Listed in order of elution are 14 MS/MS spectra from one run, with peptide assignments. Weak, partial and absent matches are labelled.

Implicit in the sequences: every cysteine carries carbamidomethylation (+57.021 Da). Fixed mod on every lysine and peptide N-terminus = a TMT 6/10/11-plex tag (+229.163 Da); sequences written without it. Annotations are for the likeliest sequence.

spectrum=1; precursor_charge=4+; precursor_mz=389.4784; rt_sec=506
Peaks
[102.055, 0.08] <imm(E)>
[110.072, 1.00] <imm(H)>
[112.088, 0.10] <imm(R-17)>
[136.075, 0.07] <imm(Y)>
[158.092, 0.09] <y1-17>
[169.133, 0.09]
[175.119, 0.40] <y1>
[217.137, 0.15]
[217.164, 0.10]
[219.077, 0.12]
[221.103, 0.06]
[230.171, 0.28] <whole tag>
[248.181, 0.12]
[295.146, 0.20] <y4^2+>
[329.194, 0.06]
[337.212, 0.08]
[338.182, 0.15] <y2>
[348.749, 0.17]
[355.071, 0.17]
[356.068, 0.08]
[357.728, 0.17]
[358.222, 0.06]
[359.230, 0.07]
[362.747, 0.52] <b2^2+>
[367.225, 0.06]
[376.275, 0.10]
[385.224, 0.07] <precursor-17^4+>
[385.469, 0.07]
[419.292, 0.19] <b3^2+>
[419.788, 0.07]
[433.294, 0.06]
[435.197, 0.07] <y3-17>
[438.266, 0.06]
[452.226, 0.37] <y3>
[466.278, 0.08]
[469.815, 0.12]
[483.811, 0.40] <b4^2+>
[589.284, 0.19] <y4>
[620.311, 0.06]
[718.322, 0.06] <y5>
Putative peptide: KHLEHNYR - confident
Theoretical neutral mass: 1553.8832 Da; Error: +0.8 ppm; Neutral mass: 1553.884 Da

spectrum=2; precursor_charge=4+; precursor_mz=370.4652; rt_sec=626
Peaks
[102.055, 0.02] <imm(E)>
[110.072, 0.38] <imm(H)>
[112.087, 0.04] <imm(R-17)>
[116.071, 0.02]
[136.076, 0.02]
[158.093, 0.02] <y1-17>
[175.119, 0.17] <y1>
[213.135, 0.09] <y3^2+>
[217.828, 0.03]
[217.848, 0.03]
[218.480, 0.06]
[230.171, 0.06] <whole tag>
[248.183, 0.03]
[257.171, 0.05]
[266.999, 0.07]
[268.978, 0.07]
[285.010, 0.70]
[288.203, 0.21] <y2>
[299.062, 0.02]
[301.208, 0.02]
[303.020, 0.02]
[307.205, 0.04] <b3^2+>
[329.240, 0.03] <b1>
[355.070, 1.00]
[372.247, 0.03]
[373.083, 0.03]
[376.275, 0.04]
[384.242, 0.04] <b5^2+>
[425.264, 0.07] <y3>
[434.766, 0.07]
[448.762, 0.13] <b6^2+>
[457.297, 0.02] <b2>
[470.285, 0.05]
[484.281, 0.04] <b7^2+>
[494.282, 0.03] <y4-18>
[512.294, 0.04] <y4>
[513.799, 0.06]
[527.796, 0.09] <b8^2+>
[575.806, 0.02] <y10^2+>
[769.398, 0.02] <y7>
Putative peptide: VQRPGEASHLR - confident
Theoretical neutral mass: 1477.8316 Da; Error: +0.0 ppm; Taxon: Rattus norvegicus; Neutral mass: 1477.832 Da

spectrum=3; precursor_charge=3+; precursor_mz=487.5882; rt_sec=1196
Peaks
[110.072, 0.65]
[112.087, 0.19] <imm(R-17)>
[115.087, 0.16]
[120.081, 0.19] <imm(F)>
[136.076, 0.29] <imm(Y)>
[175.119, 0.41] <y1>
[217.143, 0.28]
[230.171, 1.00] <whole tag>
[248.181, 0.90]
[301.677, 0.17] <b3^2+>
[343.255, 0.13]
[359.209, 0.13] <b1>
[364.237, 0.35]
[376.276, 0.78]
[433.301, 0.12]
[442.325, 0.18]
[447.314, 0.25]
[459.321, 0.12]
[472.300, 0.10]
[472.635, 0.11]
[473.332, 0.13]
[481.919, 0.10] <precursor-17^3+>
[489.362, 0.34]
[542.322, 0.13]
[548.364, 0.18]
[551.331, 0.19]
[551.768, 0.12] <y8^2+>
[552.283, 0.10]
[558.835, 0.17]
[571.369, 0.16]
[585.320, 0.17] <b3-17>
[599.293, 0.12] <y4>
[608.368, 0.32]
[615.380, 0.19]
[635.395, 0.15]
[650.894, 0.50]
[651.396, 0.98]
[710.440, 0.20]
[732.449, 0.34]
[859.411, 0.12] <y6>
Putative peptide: ESRPYYFNR - confident
Theoretical neutral mass: 1459.7411 Da; Error: +1.1 ppm; Taxon: Rattus norvegicus; Neutral mass: 1459.743 Da

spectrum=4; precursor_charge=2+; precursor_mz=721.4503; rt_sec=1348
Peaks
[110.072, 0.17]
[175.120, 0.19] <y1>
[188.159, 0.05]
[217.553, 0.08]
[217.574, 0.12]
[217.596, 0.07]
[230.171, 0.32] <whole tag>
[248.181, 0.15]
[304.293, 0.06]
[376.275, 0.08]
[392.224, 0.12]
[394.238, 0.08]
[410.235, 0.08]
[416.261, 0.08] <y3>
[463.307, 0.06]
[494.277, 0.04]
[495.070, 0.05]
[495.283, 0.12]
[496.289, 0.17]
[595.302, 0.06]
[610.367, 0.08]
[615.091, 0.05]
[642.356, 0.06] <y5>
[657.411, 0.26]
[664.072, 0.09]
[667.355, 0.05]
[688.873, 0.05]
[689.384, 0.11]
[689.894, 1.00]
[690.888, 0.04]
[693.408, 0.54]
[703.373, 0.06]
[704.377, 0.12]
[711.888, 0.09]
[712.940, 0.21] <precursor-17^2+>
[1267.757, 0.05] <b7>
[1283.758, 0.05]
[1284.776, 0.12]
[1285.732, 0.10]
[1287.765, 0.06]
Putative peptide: NKVPELQR - fairly confident
Theoretical neutral mass: 1440.8818 Da; Error: +2.9 ppm; Neutral mass: 1440.886 Da

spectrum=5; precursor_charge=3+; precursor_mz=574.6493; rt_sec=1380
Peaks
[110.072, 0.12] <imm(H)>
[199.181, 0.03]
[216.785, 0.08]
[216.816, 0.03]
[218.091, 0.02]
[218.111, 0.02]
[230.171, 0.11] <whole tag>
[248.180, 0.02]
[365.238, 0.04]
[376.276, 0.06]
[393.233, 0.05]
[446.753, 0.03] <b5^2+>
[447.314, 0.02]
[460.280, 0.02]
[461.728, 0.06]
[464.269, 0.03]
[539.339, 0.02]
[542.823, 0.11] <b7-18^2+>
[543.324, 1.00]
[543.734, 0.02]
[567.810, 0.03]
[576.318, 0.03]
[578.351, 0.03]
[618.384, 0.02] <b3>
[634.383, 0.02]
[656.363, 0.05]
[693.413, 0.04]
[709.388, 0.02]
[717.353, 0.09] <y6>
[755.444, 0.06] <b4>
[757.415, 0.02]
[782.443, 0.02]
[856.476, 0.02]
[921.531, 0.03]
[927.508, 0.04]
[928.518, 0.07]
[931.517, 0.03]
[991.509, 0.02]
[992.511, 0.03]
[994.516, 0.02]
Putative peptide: QLFHHLPQETSR - fairly confident
Theoretical neutral mass: 1720.9212 Da; Error: +2.8 ppm; Neutral mass: 1720.926 Da

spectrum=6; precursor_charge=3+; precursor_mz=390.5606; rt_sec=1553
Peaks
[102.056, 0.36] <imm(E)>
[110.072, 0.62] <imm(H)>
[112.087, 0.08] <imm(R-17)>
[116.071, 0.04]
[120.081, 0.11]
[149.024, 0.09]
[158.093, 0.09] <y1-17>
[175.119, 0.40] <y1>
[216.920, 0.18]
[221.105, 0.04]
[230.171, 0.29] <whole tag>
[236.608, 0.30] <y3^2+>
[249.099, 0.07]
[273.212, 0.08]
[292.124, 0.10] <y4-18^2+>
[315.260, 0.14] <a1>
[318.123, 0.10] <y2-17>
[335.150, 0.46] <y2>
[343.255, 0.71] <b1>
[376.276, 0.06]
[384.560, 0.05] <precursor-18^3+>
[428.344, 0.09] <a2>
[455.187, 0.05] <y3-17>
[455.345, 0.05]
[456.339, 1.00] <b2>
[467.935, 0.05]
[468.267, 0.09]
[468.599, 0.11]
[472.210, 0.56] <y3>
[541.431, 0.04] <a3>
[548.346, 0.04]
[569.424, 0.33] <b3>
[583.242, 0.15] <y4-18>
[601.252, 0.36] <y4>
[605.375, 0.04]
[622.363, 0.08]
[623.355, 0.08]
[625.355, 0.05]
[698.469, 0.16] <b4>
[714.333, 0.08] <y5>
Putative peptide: ILLEHCR - tentative; or LLLEHCR - tentative
The sequence fits with Ile and with Leu.
Neutral mass: 1168.660 Da

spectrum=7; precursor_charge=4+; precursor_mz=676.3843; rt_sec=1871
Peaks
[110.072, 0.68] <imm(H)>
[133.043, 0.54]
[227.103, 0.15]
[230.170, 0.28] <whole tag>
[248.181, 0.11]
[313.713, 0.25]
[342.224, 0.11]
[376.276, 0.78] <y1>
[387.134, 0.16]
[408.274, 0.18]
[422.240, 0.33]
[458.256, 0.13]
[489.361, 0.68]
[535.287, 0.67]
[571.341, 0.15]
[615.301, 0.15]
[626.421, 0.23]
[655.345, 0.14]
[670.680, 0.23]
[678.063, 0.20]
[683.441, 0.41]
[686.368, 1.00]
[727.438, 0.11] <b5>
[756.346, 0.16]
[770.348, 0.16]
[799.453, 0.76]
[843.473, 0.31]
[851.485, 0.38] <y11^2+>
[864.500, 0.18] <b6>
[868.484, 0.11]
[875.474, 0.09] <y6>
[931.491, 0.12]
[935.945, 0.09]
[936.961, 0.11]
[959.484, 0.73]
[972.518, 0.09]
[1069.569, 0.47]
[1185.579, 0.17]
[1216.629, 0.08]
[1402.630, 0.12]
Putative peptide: VLPGMHHPIQMKPADSEK - fairly confident
Theoretical neutral mass: 2701.5016 Da; Error: +2.4 ppm; Taxon: Rattus norvegicus; Neutral mass: 2701.508 Da
Apparently also in the isolation window: NNIDICPECGHLK [z=3] - b2 458.256, y2 489.361, b3 571.341, y3 626.421, y4 683.441, b4 686.368, b5 799.453, y5 843.473, b6 959.484, y6 972.518, y7 1069.569, b8 1185.579, b10 1402.630

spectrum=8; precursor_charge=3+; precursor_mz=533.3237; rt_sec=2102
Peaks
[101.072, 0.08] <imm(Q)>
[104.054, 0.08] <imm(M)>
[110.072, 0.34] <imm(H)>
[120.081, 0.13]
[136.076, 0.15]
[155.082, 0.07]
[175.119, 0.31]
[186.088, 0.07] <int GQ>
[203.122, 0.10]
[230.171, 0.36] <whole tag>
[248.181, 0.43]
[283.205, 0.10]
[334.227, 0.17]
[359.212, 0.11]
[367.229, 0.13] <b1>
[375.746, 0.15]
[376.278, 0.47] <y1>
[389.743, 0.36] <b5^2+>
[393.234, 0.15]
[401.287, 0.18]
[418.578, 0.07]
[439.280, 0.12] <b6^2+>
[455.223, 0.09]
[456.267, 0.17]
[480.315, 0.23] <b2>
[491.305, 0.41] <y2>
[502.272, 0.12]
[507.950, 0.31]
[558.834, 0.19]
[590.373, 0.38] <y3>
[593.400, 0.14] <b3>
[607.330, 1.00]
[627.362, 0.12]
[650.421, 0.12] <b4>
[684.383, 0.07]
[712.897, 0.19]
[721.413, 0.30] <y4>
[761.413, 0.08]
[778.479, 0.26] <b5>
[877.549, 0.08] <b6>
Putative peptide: HLIGQVMVDK - confident
Theoretical neutral mass: 1596.9427 Da; Error: +4.1 ppm; Taxon: Rattus norvegicus; Neutral mass: 1596.949 Da

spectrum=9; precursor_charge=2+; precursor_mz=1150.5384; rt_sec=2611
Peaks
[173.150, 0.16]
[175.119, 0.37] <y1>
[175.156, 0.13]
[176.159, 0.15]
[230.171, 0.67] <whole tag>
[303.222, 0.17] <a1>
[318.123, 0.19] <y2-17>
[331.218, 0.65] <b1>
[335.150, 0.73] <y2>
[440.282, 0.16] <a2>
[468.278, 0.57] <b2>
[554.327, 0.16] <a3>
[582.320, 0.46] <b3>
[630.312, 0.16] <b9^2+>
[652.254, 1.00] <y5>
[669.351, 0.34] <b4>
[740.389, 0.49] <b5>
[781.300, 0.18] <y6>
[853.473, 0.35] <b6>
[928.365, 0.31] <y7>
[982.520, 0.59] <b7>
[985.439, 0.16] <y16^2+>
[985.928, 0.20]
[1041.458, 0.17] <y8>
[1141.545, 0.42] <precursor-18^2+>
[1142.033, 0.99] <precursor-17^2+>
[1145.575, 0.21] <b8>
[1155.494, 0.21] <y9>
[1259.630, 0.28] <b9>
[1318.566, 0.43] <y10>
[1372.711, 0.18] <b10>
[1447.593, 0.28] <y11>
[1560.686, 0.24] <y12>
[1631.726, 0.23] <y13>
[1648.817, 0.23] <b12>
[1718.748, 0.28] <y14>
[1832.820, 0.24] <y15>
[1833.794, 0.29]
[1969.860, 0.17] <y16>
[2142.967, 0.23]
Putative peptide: THNSALEYNIFEGMECR - confident
Theoretical neutral mass: 2299.0564 Da; Error: +2.5 ppm; Taxon: Rattus norvegicus; Neutral mass: 2299.062 Da

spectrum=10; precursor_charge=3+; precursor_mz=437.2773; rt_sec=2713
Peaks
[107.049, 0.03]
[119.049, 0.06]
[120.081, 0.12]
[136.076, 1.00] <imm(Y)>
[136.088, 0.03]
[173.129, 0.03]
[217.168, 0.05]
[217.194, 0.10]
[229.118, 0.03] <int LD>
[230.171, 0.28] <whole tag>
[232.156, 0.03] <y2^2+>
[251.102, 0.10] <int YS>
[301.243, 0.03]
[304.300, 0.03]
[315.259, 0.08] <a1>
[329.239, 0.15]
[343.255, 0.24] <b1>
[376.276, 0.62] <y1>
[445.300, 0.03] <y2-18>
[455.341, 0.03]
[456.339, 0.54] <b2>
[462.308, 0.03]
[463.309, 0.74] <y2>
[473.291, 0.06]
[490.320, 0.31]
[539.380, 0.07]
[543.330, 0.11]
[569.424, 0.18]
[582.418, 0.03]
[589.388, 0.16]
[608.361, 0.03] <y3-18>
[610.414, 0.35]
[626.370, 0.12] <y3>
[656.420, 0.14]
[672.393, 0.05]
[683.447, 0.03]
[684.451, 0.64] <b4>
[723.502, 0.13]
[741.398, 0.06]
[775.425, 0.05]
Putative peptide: ILDLYSK - tentative; or ILLDYSK - doubtful
Two adjacent residues could be the other way round.
Neutral mass: 1308.810 Da

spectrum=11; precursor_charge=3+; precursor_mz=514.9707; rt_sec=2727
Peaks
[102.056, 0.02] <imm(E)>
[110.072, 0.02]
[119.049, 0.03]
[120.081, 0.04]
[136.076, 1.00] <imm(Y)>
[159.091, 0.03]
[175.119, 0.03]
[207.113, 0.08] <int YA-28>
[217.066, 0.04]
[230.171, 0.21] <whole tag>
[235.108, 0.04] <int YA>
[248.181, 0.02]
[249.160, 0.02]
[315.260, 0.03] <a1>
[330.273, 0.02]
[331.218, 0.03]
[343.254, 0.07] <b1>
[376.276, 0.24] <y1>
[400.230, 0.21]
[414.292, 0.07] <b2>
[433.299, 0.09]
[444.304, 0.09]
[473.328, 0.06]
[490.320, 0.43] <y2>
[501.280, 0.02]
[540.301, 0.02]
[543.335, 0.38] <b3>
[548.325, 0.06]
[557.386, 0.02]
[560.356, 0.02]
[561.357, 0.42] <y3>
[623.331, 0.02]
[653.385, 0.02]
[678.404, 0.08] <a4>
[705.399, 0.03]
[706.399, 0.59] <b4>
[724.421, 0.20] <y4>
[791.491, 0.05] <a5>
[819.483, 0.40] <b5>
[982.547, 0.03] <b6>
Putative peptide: IAEYLYANK - confident
Theoretical neutral mass: 1541.8859 Da; Error: +2.8 ppm; Taxon: Rattus norvegicus; Neutral mass: 1541.890 Da

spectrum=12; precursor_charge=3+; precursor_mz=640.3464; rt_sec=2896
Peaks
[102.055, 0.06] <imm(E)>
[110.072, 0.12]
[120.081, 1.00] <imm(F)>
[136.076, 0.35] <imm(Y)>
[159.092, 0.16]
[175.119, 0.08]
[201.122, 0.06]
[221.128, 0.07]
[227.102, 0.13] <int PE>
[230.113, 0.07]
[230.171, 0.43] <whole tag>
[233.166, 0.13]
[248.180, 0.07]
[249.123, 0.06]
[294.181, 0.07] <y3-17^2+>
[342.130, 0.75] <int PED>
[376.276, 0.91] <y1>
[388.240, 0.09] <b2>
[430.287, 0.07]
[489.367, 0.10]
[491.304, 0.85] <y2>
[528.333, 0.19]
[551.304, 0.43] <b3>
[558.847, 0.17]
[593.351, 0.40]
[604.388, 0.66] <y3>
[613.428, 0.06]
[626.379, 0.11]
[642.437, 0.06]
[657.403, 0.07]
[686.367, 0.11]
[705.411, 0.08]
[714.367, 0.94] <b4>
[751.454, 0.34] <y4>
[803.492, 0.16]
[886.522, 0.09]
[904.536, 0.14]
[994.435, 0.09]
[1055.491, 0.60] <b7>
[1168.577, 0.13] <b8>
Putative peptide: SAYYPEDLFIDK - confident
Theoretical neutral mass: 1918.0130 Da; Error: +2.3 ppm; Taxon: Rattus norvegicus; Neutral mass: 1918.017 Da

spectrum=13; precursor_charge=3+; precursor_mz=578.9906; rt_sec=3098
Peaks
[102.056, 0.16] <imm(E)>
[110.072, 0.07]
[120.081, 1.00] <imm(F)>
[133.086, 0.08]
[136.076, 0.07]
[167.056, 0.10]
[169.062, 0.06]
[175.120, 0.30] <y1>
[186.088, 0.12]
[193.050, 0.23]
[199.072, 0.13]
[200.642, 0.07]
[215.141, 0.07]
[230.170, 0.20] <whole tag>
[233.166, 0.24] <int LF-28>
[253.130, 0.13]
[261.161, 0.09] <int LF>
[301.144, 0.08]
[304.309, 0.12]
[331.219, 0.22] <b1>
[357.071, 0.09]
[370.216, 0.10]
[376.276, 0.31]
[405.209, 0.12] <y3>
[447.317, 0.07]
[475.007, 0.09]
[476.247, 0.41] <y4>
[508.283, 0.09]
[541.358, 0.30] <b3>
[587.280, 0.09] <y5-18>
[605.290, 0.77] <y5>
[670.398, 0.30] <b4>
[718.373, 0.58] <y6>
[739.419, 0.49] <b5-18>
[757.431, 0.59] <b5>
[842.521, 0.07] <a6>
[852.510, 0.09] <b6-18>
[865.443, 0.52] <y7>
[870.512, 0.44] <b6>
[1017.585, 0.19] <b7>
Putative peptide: TPIESLFIEATER - confident
Theoretical neutral mass: 1733.9403 Da; Error: +5.6 ppm; Taxon: Rattus norvegicus; Neutral mass: 1733.950 Da

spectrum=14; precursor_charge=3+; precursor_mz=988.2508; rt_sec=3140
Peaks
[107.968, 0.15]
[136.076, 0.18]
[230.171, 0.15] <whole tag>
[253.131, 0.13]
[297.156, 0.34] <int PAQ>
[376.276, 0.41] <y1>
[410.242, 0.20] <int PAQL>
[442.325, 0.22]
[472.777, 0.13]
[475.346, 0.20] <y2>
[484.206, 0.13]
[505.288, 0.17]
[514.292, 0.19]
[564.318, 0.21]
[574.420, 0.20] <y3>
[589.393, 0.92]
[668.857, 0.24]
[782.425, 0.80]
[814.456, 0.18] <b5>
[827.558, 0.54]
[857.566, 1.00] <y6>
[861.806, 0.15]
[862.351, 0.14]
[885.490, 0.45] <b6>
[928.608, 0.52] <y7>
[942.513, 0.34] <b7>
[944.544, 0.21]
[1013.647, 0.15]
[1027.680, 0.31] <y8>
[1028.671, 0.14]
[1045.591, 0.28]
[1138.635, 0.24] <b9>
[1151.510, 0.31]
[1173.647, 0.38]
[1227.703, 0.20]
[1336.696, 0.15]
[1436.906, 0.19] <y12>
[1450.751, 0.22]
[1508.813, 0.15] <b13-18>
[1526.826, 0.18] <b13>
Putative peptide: DLENLAGPVSLSTPAQLVAPSVVVK - fairly confident
Theoretical neutral mass: 2961.7156 Da; Error: +5.0 ppm; Taxon: Rattus norvegicus; Neutral mass: 2961.731 Da

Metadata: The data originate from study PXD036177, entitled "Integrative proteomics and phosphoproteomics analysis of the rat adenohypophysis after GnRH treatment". Sample organism: Rattus norvegicus. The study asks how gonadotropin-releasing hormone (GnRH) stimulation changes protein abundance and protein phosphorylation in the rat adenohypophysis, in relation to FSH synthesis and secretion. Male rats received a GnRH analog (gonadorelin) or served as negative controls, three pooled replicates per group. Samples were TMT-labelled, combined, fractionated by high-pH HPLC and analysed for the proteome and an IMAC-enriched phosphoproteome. Conditions of this sample: material: adenohypophysis; multiplexed conditions: negative control and GnRH (gonadorelin) treated. Protease for the digest: trypsin. Fragmentation by HCD; spectra measured on Q Exactive HF.